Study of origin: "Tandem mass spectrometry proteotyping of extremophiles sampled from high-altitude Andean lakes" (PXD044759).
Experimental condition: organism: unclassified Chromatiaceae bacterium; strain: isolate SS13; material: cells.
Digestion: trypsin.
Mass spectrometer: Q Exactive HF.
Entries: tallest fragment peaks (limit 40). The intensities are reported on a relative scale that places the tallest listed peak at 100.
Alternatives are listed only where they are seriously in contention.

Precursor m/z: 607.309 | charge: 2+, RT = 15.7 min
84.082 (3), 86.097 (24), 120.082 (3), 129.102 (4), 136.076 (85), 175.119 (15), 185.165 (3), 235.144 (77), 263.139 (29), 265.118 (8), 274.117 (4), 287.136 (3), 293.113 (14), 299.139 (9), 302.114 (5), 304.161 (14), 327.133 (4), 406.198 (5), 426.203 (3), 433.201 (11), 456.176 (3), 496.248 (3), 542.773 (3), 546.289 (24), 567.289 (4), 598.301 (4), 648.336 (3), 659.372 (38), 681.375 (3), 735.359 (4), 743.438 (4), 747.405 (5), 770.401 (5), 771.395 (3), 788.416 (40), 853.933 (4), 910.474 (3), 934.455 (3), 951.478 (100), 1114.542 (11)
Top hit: VYYELLEER
Estimated confidence: very strong
Formula: C56H84N12O18
Matched intensity: 90%
Backbone bonds with an ion: 8 of 8
Order not fixed by the main ion series: none
Peaks accounted for: y1 (175.119), y2 (304.161), y3 (433.201), y4 (546.289), y5 (659.372), y6 (788.416), y7 (951.478), y8 (1114.542), b2 (263.139), b3 (426.203), y2-NH3 (287.136), y6-H2O (770.401), y6-NH3 (771.395), y7-NH3 (934.455), a2 (235.144), precursor-H2O++ (598.301), int YE-CO (265.118), int YE (293.113), int YY-CO (299.139), int YY (327.133), int YEL (406.198), int YYE (456.176), L/I immonium (86.097), Y immonium (136.076)